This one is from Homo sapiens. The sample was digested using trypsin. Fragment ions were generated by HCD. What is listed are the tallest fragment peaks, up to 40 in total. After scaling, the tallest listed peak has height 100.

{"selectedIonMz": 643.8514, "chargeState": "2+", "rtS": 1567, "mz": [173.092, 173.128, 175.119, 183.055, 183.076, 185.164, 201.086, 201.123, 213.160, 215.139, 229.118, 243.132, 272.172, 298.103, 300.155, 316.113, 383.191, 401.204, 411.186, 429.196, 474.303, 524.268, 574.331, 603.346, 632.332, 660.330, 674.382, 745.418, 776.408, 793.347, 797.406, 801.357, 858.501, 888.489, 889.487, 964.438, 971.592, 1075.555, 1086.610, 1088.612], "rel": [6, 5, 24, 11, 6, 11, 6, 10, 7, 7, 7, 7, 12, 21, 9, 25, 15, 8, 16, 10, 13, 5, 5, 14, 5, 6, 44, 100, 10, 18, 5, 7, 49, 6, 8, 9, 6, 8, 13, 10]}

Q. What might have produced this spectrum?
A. EADLLAAQ[Deamidated]SLVR [0.99]

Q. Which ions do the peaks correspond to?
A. 745.418 = y7+, 858.501 = y8+, 674.382 = y6+, 316.113 = b3+, 175.119 = y1+, 298.103 = b3-H2O+, 411.186 = b4-H2O+, 603.346 = y5+, 474.303 = y4+, 1086.610 = y10+, 185.164 = internal LV-CO, 201.123 = internal SL, 429.196 = b4+, 300.155 = internal ADL, 401.204 = a4+, 229.118 = internal DL, 213.160 = internal LV, 971.592 = y9+, 183.076 = b2-H2O+, 173.092 = a2+, 201.086 = b2+, 524.268 = b5-H2O+, 173.128 = internal SL-CO

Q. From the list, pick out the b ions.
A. b2, b3 and b4.

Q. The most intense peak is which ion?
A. m/z: 745.418 | Ion: y7+ | Description: the last 7 residues (AAQSLVR), charge 1+